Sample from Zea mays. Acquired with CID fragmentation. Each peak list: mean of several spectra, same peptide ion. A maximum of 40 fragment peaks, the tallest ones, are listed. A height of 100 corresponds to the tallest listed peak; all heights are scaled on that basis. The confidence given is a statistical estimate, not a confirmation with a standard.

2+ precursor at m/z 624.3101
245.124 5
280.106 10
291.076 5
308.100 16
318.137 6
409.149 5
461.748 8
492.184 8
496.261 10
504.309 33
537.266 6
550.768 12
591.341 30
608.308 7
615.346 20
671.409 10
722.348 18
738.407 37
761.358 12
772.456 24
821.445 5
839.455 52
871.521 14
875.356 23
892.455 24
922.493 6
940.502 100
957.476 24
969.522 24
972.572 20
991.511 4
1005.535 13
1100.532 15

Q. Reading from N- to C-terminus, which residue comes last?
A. Lysine, K.

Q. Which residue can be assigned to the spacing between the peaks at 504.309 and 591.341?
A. Delta = 87.032; match: serine (S) (residue mass 87.032).

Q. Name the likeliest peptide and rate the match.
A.
- FC[+57.0215]TTFSPFLK - confident

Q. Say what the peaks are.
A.
245.124: int(PF)
280.106: a2
308.100: b2
409.149: b3
461.748: y8-H2O 2+
492.184: b4-H2O
504.309: y4
550.768: y9 2+
591.341: y5
738.407: y6
821.445: y7-H2O
839.455: y7
922.493: y8-H2O
940.502: y8
1100.532: y9

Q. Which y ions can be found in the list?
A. y4, y5, y6, y7, y8 and y9.

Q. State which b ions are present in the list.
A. b2 and b3.